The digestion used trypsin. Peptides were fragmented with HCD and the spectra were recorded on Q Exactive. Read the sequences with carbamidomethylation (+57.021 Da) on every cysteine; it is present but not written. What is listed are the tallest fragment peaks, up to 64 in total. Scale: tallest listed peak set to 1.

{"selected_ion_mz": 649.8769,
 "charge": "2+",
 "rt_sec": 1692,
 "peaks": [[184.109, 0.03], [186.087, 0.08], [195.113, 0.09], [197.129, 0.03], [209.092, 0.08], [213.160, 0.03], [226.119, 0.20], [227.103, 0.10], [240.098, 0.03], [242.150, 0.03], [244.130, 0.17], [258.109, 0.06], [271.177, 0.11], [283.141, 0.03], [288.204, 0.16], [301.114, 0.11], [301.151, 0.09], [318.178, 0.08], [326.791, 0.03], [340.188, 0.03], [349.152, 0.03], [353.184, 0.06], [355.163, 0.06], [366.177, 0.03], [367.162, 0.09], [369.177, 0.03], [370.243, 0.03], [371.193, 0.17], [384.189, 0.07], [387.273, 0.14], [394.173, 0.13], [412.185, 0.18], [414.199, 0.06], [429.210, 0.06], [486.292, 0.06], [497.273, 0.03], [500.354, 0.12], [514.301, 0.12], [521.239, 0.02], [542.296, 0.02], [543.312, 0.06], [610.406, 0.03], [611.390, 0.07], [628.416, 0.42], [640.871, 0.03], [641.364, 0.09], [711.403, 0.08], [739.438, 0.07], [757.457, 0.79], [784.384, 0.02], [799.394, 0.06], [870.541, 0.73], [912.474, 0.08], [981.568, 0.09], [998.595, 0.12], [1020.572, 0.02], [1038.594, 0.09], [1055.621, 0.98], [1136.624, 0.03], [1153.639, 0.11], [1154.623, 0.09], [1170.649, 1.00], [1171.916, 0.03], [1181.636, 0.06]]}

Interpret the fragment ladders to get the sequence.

Taking the precursor at m/z 649.8769 with its charge of 2+, we get a neutral mass of 1297.739 Da.

y-ion ladder, read starting at the C-terminus, from H2O plus a proton (19.018):
y2 288.204: +269.186 = a gap that fits L/I + R (order open)
y3 387.273: +99.069 = V
y4 500.354: +113.081 = L/I
y5 628.416: +128.062 = Q
y6 757.457: +129.041 = E
y7 870.541: +113.084 = L/I
y8 998.595: +128.054 = Q
y9 1055.621: +57.026 = G
y10 1170.649: +115.028 = D
Delta mass, final y ion to intact peptide (MH+): 128.10 = K

b ladder from the N-terminus, baseline proton = 1.007:
b2 244.130: +243.123 = a gap that fits D + K, or R + S (order open)
b3 301.151: +57.021 = G
b4 429.210: +128.059 = Q
b5 542.296: +113.086 = L/I
b7 799.394: +257.098 = a gap that fits A + W, or C(+57.02) + P, or E + Q (order open)
b8 912.474: +113.080 = L/I
MH+ minus water minus the last b ion: 368.26 = residues not identified by this step

From these steps alone: KDGQLEQLV<269.186>. Read L as L or I.

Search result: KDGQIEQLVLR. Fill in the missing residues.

Gap 269.186 -> LR (269.185)
Whole peptide: calculated 1297.735 Da, measured 1297.739.

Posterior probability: 0.99
Identified fragments: 186.087 [internal GQ] | 213.160 [internal LV] | 226.119 [b2-H2O] | 227.103 [b2-NH3] | 240.098 [internal EQ-H2O] | 242.150 [internal QI] | 244.130 [b2] | 258.109 [internal EQ] | 271.177 [y2-NH3] | 283.141 [b3-H2O] | 288.204 [y2] | 301.114 [internal DGQ] | 301.151 [b3] | 353.184 [internal QIE-H2O] | 370.243 [y3-NH3] | 371.193 [internal QIE] | 387.273 [y3] | 412.185 [b4-NH3] | 414.199 [internal DGQI] | 429.210 [b4] | 497.273 [b9-H2O^2+] | 500.354 [y4] | 514.301 [a5] | 542.296 [b5] | 611.390 [y5-NH3] | 628.416 [y5] | 640.871 [precursor-H2O^2+] | 641.364 [precursor-NH3^2+] | 757.457 [y6] | 799.394 [b7] | 870.541 [y7] | 912.474 [b8] | 981.568 [y8-NH3] | 998.595 [y8] | 1038.594 [y9-NH3] | 1055.621 [y9] | 1170.649 [y10]